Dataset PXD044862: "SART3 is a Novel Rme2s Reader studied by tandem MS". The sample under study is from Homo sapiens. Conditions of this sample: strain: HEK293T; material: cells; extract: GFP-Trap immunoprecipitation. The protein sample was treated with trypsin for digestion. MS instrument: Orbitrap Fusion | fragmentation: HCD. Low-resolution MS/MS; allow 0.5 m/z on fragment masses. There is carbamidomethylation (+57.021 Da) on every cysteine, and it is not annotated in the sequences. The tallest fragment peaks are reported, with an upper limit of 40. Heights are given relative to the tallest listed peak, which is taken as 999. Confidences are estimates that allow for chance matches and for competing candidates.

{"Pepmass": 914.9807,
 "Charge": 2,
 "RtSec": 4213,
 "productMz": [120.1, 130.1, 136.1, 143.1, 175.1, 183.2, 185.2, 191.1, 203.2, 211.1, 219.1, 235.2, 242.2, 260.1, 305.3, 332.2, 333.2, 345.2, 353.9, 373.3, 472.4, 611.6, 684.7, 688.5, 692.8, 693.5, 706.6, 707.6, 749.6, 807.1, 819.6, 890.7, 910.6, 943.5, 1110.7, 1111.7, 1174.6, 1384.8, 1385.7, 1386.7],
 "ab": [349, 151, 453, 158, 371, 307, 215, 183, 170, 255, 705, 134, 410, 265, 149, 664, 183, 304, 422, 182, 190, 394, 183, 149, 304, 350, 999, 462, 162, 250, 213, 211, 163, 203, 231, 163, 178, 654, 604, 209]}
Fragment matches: 175.1 y1 +R, 688.5 y6, 1174.6 y10, 1384.8 y12 +PL, 692.8 y12(2+), 749.6 y13(2+) +L, 219.1 b2 +AF, 332.2 b3 +L, 191.1 a2, 120.1 imm. F, 1385.7 y12 iso1
Possible peptides:
1) AFLLPLNQEDNTNLAR (prob. 0.90)
Modified residues: none
Molecular formula: C80H129N23O26
Theoretical neutral mass: 1827.9479 Da
Mass error: -0.6 ppm
Intensity explained: 35%
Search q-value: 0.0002
Precursor neutral mass: 1827.947 Da